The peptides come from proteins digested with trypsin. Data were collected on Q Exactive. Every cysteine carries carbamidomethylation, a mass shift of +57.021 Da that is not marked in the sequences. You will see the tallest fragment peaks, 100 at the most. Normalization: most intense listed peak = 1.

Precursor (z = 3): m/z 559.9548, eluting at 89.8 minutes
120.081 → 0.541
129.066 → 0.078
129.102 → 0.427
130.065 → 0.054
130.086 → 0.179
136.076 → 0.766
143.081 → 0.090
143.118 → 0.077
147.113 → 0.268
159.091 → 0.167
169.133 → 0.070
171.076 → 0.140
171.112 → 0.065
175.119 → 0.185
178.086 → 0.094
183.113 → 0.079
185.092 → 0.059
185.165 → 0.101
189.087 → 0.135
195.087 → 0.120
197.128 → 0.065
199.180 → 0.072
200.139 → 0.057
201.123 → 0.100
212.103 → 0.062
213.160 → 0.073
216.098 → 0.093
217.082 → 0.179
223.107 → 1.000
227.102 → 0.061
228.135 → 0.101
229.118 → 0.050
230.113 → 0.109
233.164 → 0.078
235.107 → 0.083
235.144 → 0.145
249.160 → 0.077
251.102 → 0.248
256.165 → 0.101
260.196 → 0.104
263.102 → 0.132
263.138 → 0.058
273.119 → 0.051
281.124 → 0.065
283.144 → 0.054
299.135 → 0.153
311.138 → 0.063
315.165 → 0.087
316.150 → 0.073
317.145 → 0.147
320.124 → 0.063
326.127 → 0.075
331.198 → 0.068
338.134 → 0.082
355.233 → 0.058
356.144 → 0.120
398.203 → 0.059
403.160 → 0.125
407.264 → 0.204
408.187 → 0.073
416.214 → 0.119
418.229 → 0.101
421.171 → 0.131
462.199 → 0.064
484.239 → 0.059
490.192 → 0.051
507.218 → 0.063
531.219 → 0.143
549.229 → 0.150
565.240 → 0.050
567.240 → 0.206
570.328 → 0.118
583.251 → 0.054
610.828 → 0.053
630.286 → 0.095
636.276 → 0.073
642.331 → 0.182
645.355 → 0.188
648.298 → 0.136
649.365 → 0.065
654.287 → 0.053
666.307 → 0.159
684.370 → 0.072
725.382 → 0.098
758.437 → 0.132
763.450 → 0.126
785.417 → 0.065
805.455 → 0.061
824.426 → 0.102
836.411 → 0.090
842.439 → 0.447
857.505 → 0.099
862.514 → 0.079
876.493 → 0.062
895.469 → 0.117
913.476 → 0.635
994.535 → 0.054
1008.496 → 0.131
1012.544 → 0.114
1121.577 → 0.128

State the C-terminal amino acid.
Lysine, symbol K.

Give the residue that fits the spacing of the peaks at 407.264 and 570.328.
That is a gap of 163.064, so it matches tyrosine (Y) (residue mass 163.063).

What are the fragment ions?
147.113 -> y1 | 260.196 -> y2 | 407.264 -> y3 | 570.328 -> y4 | 684.370 -> y5 | 785.417 -> y6 | 842.439 -> y7 | 913.476 -> y8 | 1012.544 -> y9 | 251.102 -> b2 | 338.134 -> b3 | 567.240 -> b5 | 666.307 -> b6 | 836.411 -> b8 | 129.102 -> y1-H2O | 130.086 -> y1-NH3 | 824.426 -> y7-H2O | 895.469 -> y8-H2O | 994.535 -> y9-H2O | 320.124 -> b3-H2O | 421.171 -> b4-H2O | 549.229 -> b5-H2O | 648.298 -> b6-H2O | 223.107 -> a2 | 129.066 -> internal AG | 143.118 -> internal VA-CO | 171.076 -> internal ST-H2O | 171.112 -> internal VA | 189.087 -> internal ST | 200.139 -> internal QV-CO | 212.103 -> internal TQ-H2O | 216.098 -> internal TN | 228.135 -> internal QV | 230.113 -> internal TQ | 273.119 -> internal GTN | 283.144 -> internal YF-CO | 299.135 -> internal STQ-H2O | 311.138 -> internal YF | 317.145 -> internal STQ | 416.214 -> internal STQV | 120.081 -> immonium F | 136.076 -> immonium Y

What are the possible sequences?
SYSTQVVAGTNYFIK [99%]
Another precursor seems to contribute: FDVINLAAEK, 2+, precursor 560.31. Ions: 263.102 -> b2 | 418.229 -> y4 | 645.355 -> y6 | 758.437 -> y7 | 857.505 -> y8